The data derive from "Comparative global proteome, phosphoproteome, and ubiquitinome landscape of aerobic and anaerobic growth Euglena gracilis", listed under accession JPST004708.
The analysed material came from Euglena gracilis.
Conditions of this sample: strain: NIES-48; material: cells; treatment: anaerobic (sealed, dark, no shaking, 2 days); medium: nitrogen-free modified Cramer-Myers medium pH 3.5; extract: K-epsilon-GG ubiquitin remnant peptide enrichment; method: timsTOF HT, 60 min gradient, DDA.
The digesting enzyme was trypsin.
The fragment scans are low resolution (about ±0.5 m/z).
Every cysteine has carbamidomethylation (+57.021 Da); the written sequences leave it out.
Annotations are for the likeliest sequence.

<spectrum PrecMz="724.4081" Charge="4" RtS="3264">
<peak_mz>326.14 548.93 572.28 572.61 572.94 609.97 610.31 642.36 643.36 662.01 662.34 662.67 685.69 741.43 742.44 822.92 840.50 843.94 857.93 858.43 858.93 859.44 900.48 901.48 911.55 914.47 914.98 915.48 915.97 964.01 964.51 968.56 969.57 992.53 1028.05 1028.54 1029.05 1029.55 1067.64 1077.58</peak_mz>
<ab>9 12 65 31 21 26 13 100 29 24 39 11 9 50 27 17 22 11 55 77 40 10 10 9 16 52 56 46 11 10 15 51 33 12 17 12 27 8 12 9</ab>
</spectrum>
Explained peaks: [(642.36, "y6"), (858.43, "b15++"), (572.28, "b15+++"), (914.98, "b16++"), (968.56, "y10"), (741.43, "y7"), (662.34, "b18+++"), (969.57, "y10 isotope"), (643.36, "y6 isotope"), (742.44, "y7 isotope"), (840.50, "y8"), (1028.05, "b19++"), (822.92, "b14++"), (911.55, "y9"), (964.51, "b17++"), (610.31, "b16+++"), (548.93, "b14+++"), (992.53, "b18++"), (1067.64, "y11"), (1077.58, "b20++")]
Interpretation: MRVSEVYHGRLAMLAIVGAVVPDILGK
Estimated confidence: fairly high, 90%
Elemental formula: C130H220N36O34S2 | Calculated mass: 2893.6034 Da | Precursor mass error: -0.0 ppm | Precursor neutral mass: 2893.603 Da